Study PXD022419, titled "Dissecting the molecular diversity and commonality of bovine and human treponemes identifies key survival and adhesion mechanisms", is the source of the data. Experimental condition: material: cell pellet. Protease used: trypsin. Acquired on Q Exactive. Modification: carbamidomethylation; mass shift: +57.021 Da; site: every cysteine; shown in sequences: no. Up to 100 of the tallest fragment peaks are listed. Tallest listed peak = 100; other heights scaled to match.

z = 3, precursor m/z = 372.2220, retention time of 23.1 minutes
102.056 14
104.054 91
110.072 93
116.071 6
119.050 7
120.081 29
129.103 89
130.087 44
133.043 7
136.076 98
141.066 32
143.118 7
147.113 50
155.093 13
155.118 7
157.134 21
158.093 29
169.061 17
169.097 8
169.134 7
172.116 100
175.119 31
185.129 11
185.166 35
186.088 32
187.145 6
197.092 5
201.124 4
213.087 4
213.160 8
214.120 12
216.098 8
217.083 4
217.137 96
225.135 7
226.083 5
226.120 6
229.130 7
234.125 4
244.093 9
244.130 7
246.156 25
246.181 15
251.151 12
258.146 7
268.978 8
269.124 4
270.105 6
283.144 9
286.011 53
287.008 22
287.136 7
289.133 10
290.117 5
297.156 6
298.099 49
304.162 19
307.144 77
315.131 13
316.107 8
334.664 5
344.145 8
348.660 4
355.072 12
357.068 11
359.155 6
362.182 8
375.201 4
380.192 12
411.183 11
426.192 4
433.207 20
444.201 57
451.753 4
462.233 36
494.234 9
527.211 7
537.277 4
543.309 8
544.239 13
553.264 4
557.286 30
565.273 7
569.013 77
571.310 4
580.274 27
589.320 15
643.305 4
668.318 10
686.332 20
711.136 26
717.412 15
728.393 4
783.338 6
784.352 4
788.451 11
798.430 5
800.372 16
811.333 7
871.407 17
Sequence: IVNAKDDIVK (prob. 0.90)
Formula: C49H87N13O16
Explained intensity: 15%
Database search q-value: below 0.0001
Protein match: Lipoprotein (HMPREF9195_00249, A0AA87NRG9)
Observed mass: 1113.644 Da
Order not fixed by the main ion series: I1-V2, D6-I8
Annotation: 147.11 y1, 246.18 y2, 589.32 y5, 717.41 y6, 788.45 y7, 451.75 y8++, 213.16 b2, 129.10 y1-H2O, 130.09 y1-NH3, 571.31 y5-H2O, 185.17 a2
Apparently also in the isolation window: MIANELHCK, 3+, precursor 372.52. Ions: 307.14 y2, 444.20 y3, 557.29 y4, 686.33 y5, 800.37 y6, 871.41 y7